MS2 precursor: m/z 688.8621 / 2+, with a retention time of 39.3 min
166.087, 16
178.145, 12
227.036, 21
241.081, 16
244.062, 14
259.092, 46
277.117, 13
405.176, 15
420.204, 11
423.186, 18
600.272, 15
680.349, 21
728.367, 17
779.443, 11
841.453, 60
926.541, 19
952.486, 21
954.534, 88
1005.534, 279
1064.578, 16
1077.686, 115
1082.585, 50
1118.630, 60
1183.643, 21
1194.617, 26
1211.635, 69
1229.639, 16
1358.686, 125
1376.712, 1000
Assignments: y1 (166.087) | y2-H2O (277.117) | y3-H2O (405.176) | y3 (423.186) | b5 (600.272) | parent-NH3^2 (680.349) | b6 (728.367) | b7 (841.453) | a8 (926.541) | b8 (954.534) | b9-H2O (1064.578) | b9 (1082.585) | a10 (1183.643) | b10-NH3 (1194.617) | b10 (1211.635) | parent (1376.712)
Possible identities:
1) REQGEKIIQEF (0.99)
Modifications: none | Monoisotopic mass: 1375.7096 Da | Mass error: +0.0 ppm | Share of listed intensity explained: 66% | Bond coverage: 6 of 10 | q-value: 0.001

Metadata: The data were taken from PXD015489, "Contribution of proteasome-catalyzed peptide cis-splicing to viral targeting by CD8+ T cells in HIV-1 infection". Taxon: Homo sapiens. Recorded for this sample: strain: C8166; material: T cell line cells; treatment: HIV-1 IIIB infection; extract: HLA class I-bound peptides (W6/32 immunoprecipitation). Was there a digestion step? No, the peptides were measured without protease treatment. Mass spectrometer: Orbitrap Fusion Lumos.